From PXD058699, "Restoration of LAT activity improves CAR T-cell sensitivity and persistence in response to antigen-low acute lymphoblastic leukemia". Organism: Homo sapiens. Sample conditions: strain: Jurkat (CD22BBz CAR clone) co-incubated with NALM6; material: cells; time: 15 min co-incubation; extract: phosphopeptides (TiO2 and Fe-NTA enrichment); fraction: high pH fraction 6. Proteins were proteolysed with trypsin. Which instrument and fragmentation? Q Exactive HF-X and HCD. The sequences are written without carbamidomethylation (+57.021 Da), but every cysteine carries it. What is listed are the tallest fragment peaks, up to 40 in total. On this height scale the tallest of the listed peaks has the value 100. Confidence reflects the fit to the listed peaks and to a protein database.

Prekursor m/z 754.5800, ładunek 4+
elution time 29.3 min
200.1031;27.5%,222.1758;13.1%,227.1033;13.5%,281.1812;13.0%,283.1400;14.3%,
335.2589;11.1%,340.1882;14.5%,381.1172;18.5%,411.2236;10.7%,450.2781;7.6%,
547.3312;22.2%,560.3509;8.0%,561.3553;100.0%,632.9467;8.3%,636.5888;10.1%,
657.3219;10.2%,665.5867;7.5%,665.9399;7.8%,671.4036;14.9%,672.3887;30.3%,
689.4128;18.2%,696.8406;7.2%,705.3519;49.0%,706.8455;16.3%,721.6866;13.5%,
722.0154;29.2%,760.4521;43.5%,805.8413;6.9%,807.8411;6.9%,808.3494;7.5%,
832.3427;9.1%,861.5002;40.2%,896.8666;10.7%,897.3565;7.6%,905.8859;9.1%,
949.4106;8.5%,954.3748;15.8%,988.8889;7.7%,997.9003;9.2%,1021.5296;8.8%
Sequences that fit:
- AQT[Phospho]PENK[Label:2H(4)]PGHM[Oxidation]EQDEDSCTAQPELAK[Label:2H(4)]	90%
Formula: C118H180[2H]8N35O51PS2
Calculated monoisotopic mass: 3014.2875 Da
Mass error: +1.1 ppm
Bond coverage: 12 of 25
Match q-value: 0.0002
Source protein: Protein phosphatase Slingshot homolog 2 (SSH2, Q76I76)
Protein's organism: Homo sapiens
Neutral mass: 3014.291 Da
Fragment ions: 222.1758: y2, 335.2589: y3, 561.3553: y5, 281.1812: y5^2+, 689.4128: y6, 760.4521: y7, 861.5002: y8, 1021.5296: y9, 200.1031: b2, 381.1172: b3, 832.3427: b14^2+, 896.8666: b15^2+, 954.3748: b16^2+, 636.5888: b16^3+, 997.9003: b17^2+, 671.4036: y6-H2O, 672.3887: y6-NH3, 283.1400: b3-H3PO4, 988.8889: b17-H2O^2+, 227.1033: internal PE, 340.1882: internal PEL, 411.2236: internal PELA